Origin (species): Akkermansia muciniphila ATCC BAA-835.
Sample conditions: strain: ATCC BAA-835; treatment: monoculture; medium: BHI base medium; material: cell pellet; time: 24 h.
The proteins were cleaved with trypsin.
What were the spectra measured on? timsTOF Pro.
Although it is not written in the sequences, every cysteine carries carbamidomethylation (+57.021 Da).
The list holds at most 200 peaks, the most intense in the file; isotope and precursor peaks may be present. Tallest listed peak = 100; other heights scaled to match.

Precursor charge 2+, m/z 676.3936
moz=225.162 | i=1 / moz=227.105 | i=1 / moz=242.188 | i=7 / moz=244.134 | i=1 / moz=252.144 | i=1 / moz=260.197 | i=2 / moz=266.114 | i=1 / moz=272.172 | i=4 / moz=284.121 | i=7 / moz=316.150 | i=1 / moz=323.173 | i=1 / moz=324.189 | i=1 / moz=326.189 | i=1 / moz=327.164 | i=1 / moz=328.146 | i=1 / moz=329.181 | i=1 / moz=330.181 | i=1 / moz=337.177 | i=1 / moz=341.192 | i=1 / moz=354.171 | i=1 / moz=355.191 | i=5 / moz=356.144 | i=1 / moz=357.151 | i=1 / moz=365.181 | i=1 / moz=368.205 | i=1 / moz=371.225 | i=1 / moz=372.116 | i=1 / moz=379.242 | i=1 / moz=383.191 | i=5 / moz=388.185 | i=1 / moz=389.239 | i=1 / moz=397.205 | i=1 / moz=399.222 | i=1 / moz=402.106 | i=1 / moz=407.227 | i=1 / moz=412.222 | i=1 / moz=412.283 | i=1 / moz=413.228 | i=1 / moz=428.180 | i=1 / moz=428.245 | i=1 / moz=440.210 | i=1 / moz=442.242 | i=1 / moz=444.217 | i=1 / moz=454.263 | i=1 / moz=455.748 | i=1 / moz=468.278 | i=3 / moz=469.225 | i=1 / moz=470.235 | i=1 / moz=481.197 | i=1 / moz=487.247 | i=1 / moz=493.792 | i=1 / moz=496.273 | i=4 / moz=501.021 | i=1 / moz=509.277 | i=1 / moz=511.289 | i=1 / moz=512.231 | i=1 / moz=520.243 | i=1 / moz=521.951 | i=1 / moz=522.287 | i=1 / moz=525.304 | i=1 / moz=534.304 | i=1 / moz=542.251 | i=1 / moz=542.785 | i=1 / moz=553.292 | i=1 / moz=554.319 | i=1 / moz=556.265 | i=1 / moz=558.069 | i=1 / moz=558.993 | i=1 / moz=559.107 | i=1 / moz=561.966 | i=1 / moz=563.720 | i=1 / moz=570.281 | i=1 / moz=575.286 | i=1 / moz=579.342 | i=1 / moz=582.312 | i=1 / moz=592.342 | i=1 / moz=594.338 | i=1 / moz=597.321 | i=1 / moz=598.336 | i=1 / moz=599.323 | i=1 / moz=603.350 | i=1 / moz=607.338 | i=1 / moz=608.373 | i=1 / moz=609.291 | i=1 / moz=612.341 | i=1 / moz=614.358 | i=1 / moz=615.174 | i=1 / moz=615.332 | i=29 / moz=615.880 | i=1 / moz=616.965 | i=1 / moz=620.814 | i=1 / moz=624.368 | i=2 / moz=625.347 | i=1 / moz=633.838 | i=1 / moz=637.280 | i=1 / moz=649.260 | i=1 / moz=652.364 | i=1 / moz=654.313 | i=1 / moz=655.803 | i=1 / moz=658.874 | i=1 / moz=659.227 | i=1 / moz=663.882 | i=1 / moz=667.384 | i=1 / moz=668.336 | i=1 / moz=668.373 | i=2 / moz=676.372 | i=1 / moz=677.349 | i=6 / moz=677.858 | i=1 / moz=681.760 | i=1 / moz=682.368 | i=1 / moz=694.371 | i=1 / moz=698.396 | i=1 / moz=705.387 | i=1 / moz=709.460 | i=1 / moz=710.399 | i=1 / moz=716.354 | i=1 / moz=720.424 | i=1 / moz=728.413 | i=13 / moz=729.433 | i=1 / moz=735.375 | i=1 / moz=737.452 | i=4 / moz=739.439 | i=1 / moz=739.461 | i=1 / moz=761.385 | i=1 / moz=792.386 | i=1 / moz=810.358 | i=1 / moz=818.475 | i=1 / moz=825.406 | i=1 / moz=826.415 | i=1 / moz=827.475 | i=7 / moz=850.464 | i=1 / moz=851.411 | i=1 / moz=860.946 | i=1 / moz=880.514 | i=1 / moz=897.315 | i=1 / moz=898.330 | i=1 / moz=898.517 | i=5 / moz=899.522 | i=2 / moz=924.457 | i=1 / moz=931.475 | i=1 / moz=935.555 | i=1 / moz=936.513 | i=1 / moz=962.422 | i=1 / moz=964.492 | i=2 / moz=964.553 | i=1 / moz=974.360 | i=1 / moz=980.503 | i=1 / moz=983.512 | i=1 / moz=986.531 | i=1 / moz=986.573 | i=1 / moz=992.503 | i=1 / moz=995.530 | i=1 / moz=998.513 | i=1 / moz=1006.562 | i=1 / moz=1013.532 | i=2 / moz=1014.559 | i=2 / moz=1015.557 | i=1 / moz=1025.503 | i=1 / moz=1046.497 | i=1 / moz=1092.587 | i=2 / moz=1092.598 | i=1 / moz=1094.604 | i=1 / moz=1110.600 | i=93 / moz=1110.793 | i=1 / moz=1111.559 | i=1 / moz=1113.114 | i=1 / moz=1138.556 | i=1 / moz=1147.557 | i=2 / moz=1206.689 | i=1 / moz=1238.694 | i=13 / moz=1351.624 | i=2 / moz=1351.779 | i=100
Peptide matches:
- LKPDAVLPEELK (confidence 99%)
Calculated mass: 1350.7759 Da
Matched intensity: 77%
Protein's organism: Akkermansia muciniphila
Neutral mass: 1350.773 Da
Order not shown by the fragments: P8-E9
Fragment annotation: 260.197 y2, 389.239 y3, 615.332 y5, 728.413 y6, 827.475 y7, 898.517 y8, 1013.532 y9, 1110.600 y10, 1238.694 y11, 242.188 b2, 454.263 b4, 525.304 b5, 624.368 b6, 737.452 b7, 1092.598 b10, 603.350 b11(2+), 371.225 y3-H2O, 597.321 y5-H2O, 710.399 y6-H2O, 880.514 y8-H2O, 995.530 y9-H2O, 225.162 b2-NH3, 607.338 b6-NH3, 720.424 b7-NH3, 594.338 b11-H2O(2+), 709.460 a7, 667.384 prec-H2O(2+), 1351.779 prec, 284.121 internal-PDA, 356.144 internal-PEE, 383.191 internal-PDAV, 399.222 internal-DAVL, 469.225 internal-LPEE, 496.273 internal-PDAVL, 899.522 y8 13C
Likely interfering peptide: TLNVYGALNSSGR (2+, m/z 676.35): 329.181 b3, 428.245 b4, 520.243 y5, 761.385 y8